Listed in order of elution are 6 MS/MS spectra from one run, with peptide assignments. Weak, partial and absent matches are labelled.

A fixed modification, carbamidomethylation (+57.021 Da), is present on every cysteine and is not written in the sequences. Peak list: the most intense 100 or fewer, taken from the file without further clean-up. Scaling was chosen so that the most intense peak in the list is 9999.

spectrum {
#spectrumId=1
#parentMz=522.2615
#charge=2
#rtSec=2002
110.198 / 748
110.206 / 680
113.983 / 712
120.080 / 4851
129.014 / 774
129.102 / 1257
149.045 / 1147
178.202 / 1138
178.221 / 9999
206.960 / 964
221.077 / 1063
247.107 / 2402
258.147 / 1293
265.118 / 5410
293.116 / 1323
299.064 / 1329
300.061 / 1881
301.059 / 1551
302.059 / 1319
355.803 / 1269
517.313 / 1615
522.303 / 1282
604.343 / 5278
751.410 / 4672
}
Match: EYFSK(gg)QK (prob. 0.98)
Fragment annotation: 265.12 -> a2, 604.34 -> y4, 120.08 -> F immonium, 751.41 -> y5, 517.31 -> y3, 293.12 -> b2, 258.15 -> y2-17, 129.10 -> y1-18

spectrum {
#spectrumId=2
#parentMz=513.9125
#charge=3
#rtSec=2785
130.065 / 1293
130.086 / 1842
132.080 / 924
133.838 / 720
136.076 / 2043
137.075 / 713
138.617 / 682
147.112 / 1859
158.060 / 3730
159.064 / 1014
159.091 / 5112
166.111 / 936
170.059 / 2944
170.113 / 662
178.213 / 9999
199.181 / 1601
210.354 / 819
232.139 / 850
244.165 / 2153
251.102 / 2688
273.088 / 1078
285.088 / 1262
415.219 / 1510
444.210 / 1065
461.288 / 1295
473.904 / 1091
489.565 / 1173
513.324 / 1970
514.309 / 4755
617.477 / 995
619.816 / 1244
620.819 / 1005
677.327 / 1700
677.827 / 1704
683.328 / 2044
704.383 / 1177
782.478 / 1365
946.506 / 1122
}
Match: WDYEK(gg)NEWKK (prob. 0.95)
Fragment annotation: 159.09 -> W immonium, 136.08 -> Y immonium, 147.11 -> y1, 130.09 -> y1-17, 677.83 -> y9(2+) M+1, 677.33 -> y9(2+), 461.29 -> y3, 619.82 -> y8(2+), 704.38 -> y5, 946.51 -> y6

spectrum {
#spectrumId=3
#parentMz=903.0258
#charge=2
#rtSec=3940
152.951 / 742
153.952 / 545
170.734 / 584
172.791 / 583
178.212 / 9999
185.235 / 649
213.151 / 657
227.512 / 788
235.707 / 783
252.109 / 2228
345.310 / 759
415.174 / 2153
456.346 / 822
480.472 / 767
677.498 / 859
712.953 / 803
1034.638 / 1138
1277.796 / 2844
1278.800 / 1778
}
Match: NHYIPLVGIK(gg)GAALPK (prob. 0.50); else NHYIPLVGIKGAALPK(gg) (prob. 0.10)
Fragment annotation (best match): 1277.80 -> y12, 252.11 -> b2, 415.17 -> b3, 1278.80 -> y12 M+1

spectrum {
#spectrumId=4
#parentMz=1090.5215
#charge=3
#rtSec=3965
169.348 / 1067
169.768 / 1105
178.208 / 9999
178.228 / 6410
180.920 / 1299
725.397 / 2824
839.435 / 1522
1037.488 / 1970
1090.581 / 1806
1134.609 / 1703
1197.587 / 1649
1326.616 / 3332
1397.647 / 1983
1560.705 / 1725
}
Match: ALGIHQTGQK(gg)VTDDMYAEQTENPENPLR (prob. 0.60)
Fragment annotation: 1326.62 -> y11, 725.40 -> y6, 1397.65 -> y12, 1560.71 -> y13, 1197.59 -> y10, 839.44 -> y7

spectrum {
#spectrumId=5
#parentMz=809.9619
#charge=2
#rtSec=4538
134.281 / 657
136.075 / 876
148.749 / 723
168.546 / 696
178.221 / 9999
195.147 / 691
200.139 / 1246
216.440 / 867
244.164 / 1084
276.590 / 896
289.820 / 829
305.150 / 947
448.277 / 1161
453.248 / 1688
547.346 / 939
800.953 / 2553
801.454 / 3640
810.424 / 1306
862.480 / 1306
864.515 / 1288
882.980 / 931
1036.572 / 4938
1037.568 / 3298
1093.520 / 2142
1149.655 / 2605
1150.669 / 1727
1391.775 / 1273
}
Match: QVK(gg)IGDFGLVTSLK (prob. 0.90)
Fragment annotation: 1036.57 -> y10, 801.45 -> precursor-17(2+), 1037.57 -> y10 M+1, 1149.66 -> y11, 800.95 -> precursor-18(2+), 453.25 -> b3-17, 864.52 -> y8, 1391.78 -> y12, 200.14 -> a2, 448.28 -> y4, 547.35 -> y5

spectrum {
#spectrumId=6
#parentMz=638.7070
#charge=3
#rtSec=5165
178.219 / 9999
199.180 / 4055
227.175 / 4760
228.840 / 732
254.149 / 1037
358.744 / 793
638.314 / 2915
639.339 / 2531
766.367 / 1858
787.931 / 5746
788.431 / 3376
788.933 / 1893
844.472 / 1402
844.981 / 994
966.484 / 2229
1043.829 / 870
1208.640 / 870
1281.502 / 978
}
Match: LLLPGVIK(gg)TVYNLNDK (prob. 0.90)
Fragment annotation: 787.93 -> y13(2+), 227.18 -> b2, 199.18 -> a2, 788.43 -> y13(2+) M+1, 966.48 -> y8, 788.93 -> y13(2+) M+2, 766.37 -> y6, 844.47 -> y14(2+), 254.15 -> int(PGV), 844.98 -> y14(2+) M+1, 1208.64 -> y9

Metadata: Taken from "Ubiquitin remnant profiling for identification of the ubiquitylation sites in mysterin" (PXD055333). This sample is of Homo sapiens origin. Experimental condition: strain: HEK293T; material: cells; genotype: mysterin RING finger mutant (H4014N) overexpression; extract: K-ε-GG ubiquitin remnant peptide enrichment. The digest was prepared with trypsin. MS2 spectra: HCD, acquired on Orbitrap Fusion Lumos.